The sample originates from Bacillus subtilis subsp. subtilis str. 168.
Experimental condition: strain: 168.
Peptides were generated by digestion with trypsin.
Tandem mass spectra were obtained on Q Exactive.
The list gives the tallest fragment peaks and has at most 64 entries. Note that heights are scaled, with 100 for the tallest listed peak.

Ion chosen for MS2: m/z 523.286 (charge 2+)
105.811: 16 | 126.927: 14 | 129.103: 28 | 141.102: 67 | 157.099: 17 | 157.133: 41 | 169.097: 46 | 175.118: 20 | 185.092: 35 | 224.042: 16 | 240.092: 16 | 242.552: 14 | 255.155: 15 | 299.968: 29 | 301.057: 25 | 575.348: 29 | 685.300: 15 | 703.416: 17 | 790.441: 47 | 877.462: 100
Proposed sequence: APSSQSSIIR
Conf.: 0.99
Modified residues: none
Molecular formula: C43H76N14O16
Theoretical neutral mass: 1044.5564 Da
Share of listed intensity explained: 60%
Protein: Stage 0 sporulation protein A (spo0A, P06534)
Taxon: Bacillus subtilis
Measured neutral mass: 1044.557 Da
Annotated peaks: 877.462 y8; 141.102 a2; 790.441 y7; 169.097 b2; 185.092 int PS; 575.348 y5; 175.118 y1; 703.416 y6